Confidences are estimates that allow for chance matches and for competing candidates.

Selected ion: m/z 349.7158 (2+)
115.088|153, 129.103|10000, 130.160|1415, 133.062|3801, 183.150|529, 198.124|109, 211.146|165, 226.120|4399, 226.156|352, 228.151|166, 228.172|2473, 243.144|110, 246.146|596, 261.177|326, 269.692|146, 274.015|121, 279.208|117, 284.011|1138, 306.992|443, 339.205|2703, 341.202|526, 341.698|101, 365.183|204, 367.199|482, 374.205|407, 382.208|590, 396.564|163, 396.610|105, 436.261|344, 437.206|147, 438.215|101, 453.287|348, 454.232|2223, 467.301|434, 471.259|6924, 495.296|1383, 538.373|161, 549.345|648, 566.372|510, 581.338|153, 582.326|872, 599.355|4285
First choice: VKPQLN [0.99]
Modified residues: none | Molecular formula: C31H55N9O9 | Monoisotopic mass: 697.4123 Da | Error: +6.8 ppm | Explained intensity: 64% | Bonds covered: 5 of 5 | Source protein: tRNA (adenine(58)-N(1))-methyltransferase, mitochondrial (TRMT61B, Q9BVS5) | Taxon: Homo sapiens | Observed mass: 697.417 Da
Annotated peaks: y1 at 133.062, internal PQ-CO at 198.124, b2-NH3 at 211.146, internal PQ at 226.120, internal KP at 226.156, b2 at 228.172, y2 at 246.146, internal PQL at 339.205, prec-NH3 2+ at 341.202, y3 at 374.205, b4-NH3 at 436.261, b4 at 453.287, y4-NH3 at 454.232, internal KPQL at 467.301, y4 at 471.259, a5 at 538.373, b5-NH3 at 549.345, b5 at 566.372, y5-NH3 at 582.326, y5 at 599.355

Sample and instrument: The analysed material came from Homo sapiens. Fragmented by HCD.